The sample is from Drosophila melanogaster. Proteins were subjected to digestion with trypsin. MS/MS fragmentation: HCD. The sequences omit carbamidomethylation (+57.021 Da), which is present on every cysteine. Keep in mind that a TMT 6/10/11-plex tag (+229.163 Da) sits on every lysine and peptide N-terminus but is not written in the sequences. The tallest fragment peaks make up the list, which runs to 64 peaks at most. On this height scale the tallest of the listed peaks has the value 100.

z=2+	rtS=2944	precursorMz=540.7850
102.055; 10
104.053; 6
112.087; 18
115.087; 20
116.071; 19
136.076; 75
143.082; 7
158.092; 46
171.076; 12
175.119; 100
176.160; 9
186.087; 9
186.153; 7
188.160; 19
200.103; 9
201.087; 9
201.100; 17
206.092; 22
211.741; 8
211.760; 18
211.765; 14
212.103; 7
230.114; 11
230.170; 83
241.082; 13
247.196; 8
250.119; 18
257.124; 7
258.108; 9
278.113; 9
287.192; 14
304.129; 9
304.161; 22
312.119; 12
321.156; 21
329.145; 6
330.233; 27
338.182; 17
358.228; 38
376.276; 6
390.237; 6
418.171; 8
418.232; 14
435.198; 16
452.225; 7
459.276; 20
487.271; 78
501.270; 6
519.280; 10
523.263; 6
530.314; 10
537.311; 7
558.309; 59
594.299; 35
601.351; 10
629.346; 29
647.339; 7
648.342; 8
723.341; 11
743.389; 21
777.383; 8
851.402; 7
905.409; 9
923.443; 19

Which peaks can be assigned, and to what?
y1+ 175.119; y2+ 338.182; y3+ 452.225; y4+ 523.263; y5+ 594.299; y6+ 723.341; b1+ 358.228; b2+ 487.271; b3+ 558.309; b4+ 629.346; b5+ 743.389; y1-NH3+ 158.092; y2-NH3+ 321.156; y3-NH3+ 435.198; a1+ 330.233; a2+ 459.276; a3+ 530.314; a4+ 601.351; int AA-CO 115.087; int AA 143.082; int AN 186.087; int EA 201.087; int NY-CO 250.119; int AAN 257.124; int NY 278.113; imm. E 102.055; imm. R-NH3 112.087; imm. Y 136.076; tag ion 230.170

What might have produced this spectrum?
{"QEAANYR": "firm"}